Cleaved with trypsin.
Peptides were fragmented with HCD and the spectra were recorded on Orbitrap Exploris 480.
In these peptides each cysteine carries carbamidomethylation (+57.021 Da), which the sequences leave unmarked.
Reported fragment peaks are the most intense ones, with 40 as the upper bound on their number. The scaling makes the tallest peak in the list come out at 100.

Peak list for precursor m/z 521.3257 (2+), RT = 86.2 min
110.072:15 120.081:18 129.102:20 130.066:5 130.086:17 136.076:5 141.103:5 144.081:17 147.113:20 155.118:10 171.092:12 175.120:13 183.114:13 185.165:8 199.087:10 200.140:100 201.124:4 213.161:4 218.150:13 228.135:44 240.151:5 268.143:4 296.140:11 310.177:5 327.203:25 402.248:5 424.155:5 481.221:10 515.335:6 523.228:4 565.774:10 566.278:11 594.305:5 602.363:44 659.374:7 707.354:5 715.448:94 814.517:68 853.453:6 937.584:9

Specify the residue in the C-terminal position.
Arginine (R)

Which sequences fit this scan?
NLVISLQVR
Confidence in the match: 0.99
Next best: n/a

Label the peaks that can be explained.
175.120  y1
402.248  y3
515.335  y4
602.363  y5
715.448  y6
814.517  y7
228.135  b2
327.203  b3
310.177  b3-NH3
200.140  a2
183.114  int(IS-H2O)
185.165  int(LV-CO)
201.124  int(IS)
213.161  int(LV)

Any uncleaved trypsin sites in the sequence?
No.

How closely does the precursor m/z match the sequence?
We calculate m/z 521.3244, so the error is +2.5 ppm.

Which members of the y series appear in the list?
y1, y3, y4, y5, y6 and y7.